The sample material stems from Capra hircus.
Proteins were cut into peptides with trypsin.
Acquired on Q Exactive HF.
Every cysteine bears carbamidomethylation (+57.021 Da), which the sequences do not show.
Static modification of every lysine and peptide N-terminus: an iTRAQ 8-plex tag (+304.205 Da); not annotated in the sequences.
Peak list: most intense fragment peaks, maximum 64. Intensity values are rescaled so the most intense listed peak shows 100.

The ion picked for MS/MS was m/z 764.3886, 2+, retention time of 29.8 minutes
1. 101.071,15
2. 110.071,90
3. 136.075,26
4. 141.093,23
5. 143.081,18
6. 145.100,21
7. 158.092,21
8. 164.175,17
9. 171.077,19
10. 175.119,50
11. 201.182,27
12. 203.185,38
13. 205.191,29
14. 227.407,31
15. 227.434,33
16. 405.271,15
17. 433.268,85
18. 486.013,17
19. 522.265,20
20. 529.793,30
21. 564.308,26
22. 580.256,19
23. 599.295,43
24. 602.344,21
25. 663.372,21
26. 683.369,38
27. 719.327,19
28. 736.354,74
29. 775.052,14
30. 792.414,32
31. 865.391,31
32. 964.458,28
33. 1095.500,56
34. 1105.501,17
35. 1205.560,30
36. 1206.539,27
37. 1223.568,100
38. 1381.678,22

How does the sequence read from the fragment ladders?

The precursor at m/z 764.3886, charge 2+, has a neutral mass of 1526.763 Da.

y ions read from the C-terminal end; the starting point is water plus a proton (19.018):
y1 175.119: +156.101 = R
y 599.295: +424.176 = a gap (residues unknown)
y 736.354: +137.059 = H
y 865.391: +129.037 = E
y 964.458: +99.067 = V
y 1095.500: +131.042 = M
Spacing between the final y ion and MH+: 432.27 = Q with the terminal +304.21

The b ladder begins at 1.007 (a proton) and is read from the N-terminus:
b1 433.268: +432.261 = Q with the terminal +304.21
b2 564.308: +131.040 = M
b3 663.372: +99.064 = V
b4 792.414: +129.042 = E

Partial sequence: QMVEH[424.176]R.

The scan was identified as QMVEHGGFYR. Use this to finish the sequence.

Gap 424.176 -> GGFY (424.175)
Calculated mass 1526.761 Da; observed 1526.763 Da.

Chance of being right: 99%
Peaks accounted for:
110.071,immonium H
433.268,b1
736.354,y6
1095.500,y9
175.119,y1
599.295,y5
792.414,b4
865.391,y7
964.458,y8
564.308,b2
136.075,immonium Y
663.372,b3
158.092,y1-NH3
522.265,b7^2
719.327,y6-NH3
405.271,a1
101.071,immonium Q